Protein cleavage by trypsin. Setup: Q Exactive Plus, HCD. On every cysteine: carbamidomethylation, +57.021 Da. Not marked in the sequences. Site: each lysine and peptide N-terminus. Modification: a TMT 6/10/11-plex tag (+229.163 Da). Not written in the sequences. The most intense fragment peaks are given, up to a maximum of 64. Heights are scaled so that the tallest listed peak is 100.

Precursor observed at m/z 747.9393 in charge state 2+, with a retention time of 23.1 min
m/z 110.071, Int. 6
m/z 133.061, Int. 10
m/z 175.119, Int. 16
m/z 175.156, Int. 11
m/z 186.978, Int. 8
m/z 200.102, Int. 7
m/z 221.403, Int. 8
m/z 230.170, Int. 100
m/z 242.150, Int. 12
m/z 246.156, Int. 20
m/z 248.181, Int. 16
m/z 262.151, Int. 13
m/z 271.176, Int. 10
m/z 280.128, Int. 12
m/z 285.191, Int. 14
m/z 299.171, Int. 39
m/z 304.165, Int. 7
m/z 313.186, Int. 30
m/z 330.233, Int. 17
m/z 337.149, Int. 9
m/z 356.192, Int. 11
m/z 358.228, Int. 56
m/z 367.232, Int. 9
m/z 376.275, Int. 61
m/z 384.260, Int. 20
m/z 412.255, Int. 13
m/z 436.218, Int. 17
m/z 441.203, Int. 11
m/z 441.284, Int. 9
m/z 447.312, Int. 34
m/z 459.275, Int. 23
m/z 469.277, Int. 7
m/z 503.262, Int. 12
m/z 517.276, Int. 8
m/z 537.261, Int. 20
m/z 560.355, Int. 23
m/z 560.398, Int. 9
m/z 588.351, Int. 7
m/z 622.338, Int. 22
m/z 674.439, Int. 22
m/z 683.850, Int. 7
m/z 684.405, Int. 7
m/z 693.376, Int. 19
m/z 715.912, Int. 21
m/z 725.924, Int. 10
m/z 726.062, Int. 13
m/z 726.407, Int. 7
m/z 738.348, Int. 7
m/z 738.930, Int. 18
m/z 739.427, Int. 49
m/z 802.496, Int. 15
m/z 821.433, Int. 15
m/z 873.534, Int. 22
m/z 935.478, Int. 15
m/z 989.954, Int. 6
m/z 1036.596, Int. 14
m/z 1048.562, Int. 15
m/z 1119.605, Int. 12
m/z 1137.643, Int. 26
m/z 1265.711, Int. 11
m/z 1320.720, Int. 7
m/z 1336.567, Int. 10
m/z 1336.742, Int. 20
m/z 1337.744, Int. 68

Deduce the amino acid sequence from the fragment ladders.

The precursor's neutral mass is 1493.864 Da, given m/z 747.9393 and charge 2+.

y ladder, starting at 19.018 for water plus a proton, read from the C-terminus:
y1 376.275: +357.257 = K(+229.16)
y2 447.312: +71.037 = A
y3 560.398: +113.086 = L/I
y4 674.439: +114.041 = N
y5 802.496: +128.057 = Q
y6 873.534: +71.038 = A
y7 1036.596: +163.062 = Y
y8 1137.643: +101.047 = T
Step from the last y ion to MH+: 357.23 = Q with the terminal +229.16

b ladder, read from the N-terminal end, beginning with a proton (1.007):
b1 358.228: +357.221 = Q with the terminal +229.16
b2 459.275: +101.047 = T
b3 622.338: +163.063 = Y
b4 693.376: +71.038 = A
b5 821.433: +128.057 = Q
b6 935.478: +114.045 = N
b7 1048.562: +113.084 = L/I
b8 1119.605: +71.043 = A
Going from the last b ion to the whole peptide (MH+ minus water): 357.26 = K(+229.16)

The matching sequence is QTYAQNLAK, which has a calculated mass of 1493.861 Da. The steps do not tell L from I, so the letters chosen there are not shown by the ladders.

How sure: 99%
Assignments:
376.275 → y1
447.312 → y2
560.398 → y3
674.439 → y4
802.496 → y5
873.534 → y6
1036.596 → y7
1137.643 → y8
358.228 → b1
459.275 → b2
622.338 → b3
693.376 → b4
821.433 → b5
935.478 → b6
1048.562 → b7
1119.605 → b8
330.233 → a1
738.930 → precursor-18(2+)
739.427 → precursor-17(2+)
299.171 → NLA internal
356.192 → QNL internal
230.170 → cleaved tag